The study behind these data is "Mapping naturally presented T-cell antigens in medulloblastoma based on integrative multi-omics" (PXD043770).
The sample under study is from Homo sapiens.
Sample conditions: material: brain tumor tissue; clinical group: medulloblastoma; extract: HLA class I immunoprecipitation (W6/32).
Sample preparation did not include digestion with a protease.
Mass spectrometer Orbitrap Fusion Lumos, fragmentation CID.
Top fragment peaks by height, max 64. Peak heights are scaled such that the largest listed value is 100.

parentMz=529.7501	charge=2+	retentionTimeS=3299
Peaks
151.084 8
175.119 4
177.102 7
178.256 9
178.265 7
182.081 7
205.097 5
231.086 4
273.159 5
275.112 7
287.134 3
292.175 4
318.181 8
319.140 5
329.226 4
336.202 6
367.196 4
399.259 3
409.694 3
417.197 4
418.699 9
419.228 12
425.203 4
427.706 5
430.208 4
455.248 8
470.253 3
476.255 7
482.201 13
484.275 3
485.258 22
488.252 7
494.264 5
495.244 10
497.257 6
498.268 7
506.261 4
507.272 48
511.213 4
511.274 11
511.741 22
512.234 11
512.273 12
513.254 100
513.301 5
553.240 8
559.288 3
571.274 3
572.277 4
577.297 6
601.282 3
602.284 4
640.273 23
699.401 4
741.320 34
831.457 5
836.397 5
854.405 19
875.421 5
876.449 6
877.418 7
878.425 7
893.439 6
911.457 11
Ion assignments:
182.081: y1 +Y
319.140: y2 +H
482.201: y3 +Y
553.240: y4 +A
640.273: y5 +S
741.320: y6 +T
854.405: y7 +L
427.706: y7++
205.097: b2 +GF
318.181: b3 +L
419.228: b4 +T
506.261: b5 +S
577.297: b6 +A
877.418: b8 +YH
836.397: y7-H2O
418.699: y7-H2O++
488.252: b5-H2O
559.288: b6-H2O
430.208: b8-H2O++
177.102: a2
878.425: b8 13C
ID: GFLTSAYHY
How sure: 99%
Mods: none
Elemental formula: C51H67N11O14
Precursor mass error: -1.2 ppm
Explained intensity: 33%
Bond coverage: 7 of 8
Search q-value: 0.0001
From protein: SMC5-SMC6 complex localization factor protein 2 (SLF2, Q8IX21)
Neutral mass: 1057.486 Da
Order not shown by the fragments: G1-F2